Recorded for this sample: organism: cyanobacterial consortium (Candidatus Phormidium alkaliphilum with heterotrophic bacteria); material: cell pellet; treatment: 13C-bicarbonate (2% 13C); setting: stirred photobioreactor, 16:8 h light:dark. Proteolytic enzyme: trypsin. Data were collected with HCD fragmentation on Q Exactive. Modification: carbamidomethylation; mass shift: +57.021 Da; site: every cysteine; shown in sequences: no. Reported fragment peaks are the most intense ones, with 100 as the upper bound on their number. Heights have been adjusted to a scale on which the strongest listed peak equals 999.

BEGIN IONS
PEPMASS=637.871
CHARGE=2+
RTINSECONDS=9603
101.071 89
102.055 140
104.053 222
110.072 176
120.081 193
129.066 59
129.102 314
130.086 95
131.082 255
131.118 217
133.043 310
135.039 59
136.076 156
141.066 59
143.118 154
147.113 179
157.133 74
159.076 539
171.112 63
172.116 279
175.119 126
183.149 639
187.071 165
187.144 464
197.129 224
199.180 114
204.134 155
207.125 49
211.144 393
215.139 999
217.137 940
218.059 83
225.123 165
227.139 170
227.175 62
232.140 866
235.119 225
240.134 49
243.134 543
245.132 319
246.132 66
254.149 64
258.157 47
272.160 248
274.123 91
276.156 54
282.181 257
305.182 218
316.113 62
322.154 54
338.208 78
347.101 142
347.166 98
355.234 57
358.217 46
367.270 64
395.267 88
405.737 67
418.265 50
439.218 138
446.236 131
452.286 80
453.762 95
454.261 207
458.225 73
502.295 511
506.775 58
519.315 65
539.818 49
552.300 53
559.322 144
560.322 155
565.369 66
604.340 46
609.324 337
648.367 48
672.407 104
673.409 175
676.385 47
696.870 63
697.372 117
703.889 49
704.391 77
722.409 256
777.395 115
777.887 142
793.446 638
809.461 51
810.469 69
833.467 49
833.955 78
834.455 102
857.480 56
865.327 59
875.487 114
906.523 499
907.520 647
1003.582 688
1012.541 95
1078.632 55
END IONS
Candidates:
- SALPLAIGLYEK: confident
Modifications: none | Elemental formula: C60H99N13O17 | Share of listed intensity explained: 31% | Cleavages seen: 10 of 11 | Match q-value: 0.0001 | Observed mass: 1273.727 Da
Marked peaks: 147.113: y1 | 276.156: y2 | 439.218: y3 | 552.300: y4 | 609.324: y5 | 722.409: y6 | 793.446: y7 | 906.523: y8 | 1003.582: y9 | 502.295: y9^2+ | 159.076: b2 | 272.160: b3 | 129.102: y1-H2O | 130.086: y1-NH3 | 704.391: y6-H2O | 141.066: b2-H2O | 254.149: b3-H2O | 131.082: a2 | 282.181: ALP internal | 355.234: LAIG internal | 395.267: ALPL internal | 452.286: PLAIG internal | 565.369: PLAIGL internal | 102.055: imm(E) | 136.076: imm(Y)
Another precursor seems to contribute: ELLCGEEGLPHLIVDGR (3+), giving 175.119: y1 | 232.140: y2 | 243.134: b2 | 347.166: y3 | 446.236: y4 | 559.322: y5 | 672.407: y6 | 809.461: y7